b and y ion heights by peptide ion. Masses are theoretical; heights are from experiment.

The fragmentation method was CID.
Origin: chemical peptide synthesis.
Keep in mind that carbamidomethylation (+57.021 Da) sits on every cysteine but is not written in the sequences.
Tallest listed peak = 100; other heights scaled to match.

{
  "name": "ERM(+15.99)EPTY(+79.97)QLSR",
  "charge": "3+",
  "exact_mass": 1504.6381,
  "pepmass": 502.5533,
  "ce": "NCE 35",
  "productMz": [175.119, 188.121, 217.097, 252.150, 262.151, 281.618, 286.151, 330.145, 373.665, 375.235, 380.668, 424.189, 433.186, 472.716, 503.294, 537.237, 562.229, 566.212, 610.755, 622.755, 659.282, 666.271, 688.805, 746.323, 760.329, 847.371, 1131.418],
  "I": [23, 4, 4, 4, 27, 3, 4, 10, 11, 40, 16, 51, 14, 100, 4, 6, 19, 11, 32, 12, 4, 18, 6, 24, 7, 11, 1],
  "ion": ["y1", "y3^2+", "b3^2+", "y4^2+", "y2", "b4^2+", "b2", "b5^2+", "y5^2+", "y3", "b6^2+", "y6^2+", "b3", "y7^2+", "y4", "y8^2+", "b4", "b8^2+", "y9^2+", "b9^2+", "b5", "b10^2+", "y10^2+", "y5", "b6", "y6", "b8"]
}

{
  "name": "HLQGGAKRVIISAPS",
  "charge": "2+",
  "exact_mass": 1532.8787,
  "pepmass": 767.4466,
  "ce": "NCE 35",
  "productMz": [251.150, 361.172, 379.209, 530.822, 564.289, 578.346, 587.340, 630.880, 642.375, 666.399, 692.384, 698.917, 714.925, 842.509, 848.485, 947.553, 1041.641, 1060.637, 1155.684, 1173.721, 1283.743, 1331.791, 1396.827],
  "I": [6, 7, 1, 1, 2, 3, 24, 6, 9, 100, 4, 4, 8, 3, 2, 2, 2, 5, 9, 3, 9, 6, 1],
  "ion": ["b2", "y4", "b3", "b10^2+", "b6", "y12^2+", "y6", "b12^2+", "y13^2+", "b13^2+", "b7", "y14^2+", "b14^2+", "y8", "b8", "b9", "y10", "b10", "y12", "b11", "y13", "b13", "y14"]
}